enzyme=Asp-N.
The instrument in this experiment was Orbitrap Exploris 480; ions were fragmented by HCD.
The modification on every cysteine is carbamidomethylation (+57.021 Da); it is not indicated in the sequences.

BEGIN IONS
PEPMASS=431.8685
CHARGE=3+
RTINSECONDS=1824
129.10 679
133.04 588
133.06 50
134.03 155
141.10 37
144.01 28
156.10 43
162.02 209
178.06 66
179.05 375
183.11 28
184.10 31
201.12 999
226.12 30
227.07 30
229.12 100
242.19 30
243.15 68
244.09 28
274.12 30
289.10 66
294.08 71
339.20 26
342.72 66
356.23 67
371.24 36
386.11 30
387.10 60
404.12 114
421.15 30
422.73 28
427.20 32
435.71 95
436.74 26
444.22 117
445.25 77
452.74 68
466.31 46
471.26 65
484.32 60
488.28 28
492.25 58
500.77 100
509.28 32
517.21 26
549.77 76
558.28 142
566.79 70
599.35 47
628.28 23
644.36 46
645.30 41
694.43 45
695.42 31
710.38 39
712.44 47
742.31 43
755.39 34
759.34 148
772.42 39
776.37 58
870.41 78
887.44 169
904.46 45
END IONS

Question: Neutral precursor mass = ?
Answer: 1292.584 Da. Working: subtract the proton mass 1.00728 from the m/z, then multiply by 3.

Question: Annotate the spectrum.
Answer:
y1 179.05
y2 294.08
b2 229.12
b4 471.26
b5 599.35
b6 712.44
b7++ 436.74
b8++ 500.77
b9++ 558.28
y3-H2O 404.12
b3-H2O 339.20
b6-H2O 694.43
b8-NH3++ 492.25
b9-NH3++ 549.77
a2 201.12
int. IKN 356.23
int. KNK 371.24
int. IKNK 484.32
int. ICQD 517.21
Imm-C(cam) 133.04

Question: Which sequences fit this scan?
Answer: DIKNKICQDC
Match probability: 99%
Alternatives: none in contention

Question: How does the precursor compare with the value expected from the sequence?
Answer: Calculated m/z 431.8690 implies an error of -1.3 ppm.

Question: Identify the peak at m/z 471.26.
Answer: m/z 471.26 is b4: the first 4 residues (DIKN), charge 1+.

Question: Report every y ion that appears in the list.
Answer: y1 and y2.

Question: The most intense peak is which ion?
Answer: At m/z 201.12 the ion is a2, which denotes the first 2 residues (DI), charge 1+, minus CO.